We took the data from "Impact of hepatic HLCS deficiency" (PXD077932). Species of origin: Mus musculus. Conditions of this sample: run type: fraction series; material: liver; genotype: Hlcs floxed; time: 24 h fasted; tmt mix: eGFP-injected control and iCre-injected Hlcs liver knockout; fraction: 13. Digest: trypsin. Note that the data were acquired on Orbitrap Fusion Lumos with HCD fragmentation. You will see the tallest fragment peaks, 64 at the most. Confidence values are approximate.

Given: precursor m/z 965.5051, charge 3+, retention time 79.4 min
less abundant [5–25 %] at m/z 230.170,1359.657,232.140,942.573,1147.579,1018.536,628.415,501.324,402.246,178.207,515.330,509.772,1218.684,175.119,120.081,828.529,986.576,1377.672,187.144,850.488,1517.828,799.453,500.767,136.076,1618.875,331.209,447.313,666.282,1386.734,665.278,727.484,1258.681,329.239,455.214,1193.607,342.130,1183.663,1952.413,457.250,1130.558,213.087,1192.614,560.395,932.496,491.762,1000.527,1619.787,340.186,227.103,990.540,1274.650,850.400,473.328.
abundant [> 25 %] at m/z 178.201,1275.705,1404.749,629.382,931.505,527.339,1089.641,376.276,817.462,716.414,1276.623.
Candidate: (+229.16)-VTAQSTNSEETIEGEFNTVLLAVGR 99%
Calculated monoisotopic mass: 2893.4872 Da | Bonds covered: 23 of 24 | Protein match: Thioredoxin reductase 1, cytoplasmic (Txnrd1, Q9JMH6) | Residues: 383-407 | Precursor neutral mass: 2893.493 Da | Residues whose order the peaks leave open: T2-A3
Fragment ions:
120.081 → imm F
175.119 → y1
230.170 → intact tag
232.140 → y2
329.239 → b1
331.209 → y3
402.246 → y4
473.328 → a3
501.324 → b3
515.330 → y5
628.415 → y6
629.382 → b4
716.414 → b5
727.484 → y7
799.453 → b6-H2O
817.462 → b6
828.529 → y8
931.505 → b7
942.573 → y9
990.540 → a8
1000.527 → b8-H2O
1018.536 → b8
1089.641 → y10
1130.558 → b9-NH3
1147.579 → b9
1218.684 → y11
1258.681 → y12-NH3
1275.705 → y12
1276.623 → b10
1359.657 → b11-H2O
1377.672 → b11
1386.734 → y13-H2O
1404.749 → y13
1517.828 → y14
1618.875 → y15
1619.787 → b13